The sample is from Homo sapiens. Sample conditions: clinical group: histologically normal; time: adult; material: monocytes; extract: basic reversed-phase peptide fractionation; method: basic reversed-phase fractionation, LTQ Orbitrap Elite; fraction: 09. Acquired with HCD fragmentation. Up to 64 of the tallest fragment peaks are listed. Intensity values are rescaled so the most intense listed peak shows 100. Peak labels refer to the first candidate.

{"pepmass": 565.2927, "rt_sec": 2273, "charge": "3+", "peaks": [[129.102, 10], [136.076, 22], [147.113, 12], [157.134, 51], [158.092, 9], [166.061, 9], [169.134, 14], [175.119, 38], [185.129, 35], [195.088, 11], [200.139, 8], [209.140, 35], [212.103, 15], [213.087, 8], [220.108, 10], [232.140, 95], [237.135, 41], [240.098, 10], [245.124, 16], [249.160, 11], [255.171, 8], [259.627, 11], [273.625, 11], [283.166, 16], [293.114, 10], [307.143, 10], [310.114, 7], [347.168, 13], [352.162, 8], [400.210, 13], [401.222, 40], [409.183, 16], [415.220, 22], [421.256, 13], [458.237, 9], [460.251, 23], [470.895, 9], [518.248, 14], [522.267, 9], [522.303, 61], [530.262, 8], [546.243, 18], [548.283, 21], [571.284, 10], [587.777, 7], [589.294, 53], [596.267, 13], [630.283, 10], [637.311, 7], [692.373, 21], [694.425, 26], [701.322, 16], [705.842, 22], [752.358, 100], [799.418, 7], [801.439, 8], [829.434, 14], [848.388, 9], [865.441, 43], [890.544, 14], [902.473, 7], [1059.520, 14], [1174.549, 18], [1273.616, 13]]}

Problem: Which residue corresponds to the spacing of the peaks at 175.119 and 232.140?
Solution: It works out to 57.021, which fits glycine (G) (residue mass 57.021).

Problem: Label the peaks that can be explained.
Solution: {"175.119": "y1", "232.140": "y2", "347.168": "y3", "460.251": "y4", "589.294": "y5", "752.358": "y6", "865.441": "y7", "1059.520": "y9", "530.262": "y9²⁺", "1174.549": "y10", "587.777": "y10²⁺", "1273.616": "y11", "637.311": "y11²⁺", "705.842": "y12²⁺", "470.895": "y12³⁺", "185.129": "b2", "421.256": "b4", "692.373": "b7", "829.434": "b8", "415.220": "b8²⁺", "158.092": "y1-NH3", "571.284": "y5-H2O", "157.134": "a2", "801.439": "a8", "195.088": "GH internal", "209.140": "VH-CO internal", "237.135": "VH internal", "293.114": "YE internal", "310.114": "DGH internal", "352.162": "HVD internal", "409.183": "HVDG internal", "136.076": "Imm-Y"}

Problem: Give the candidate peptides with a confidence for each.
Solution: ALVHVDGHLYELDGR
Estimated probability: 0.99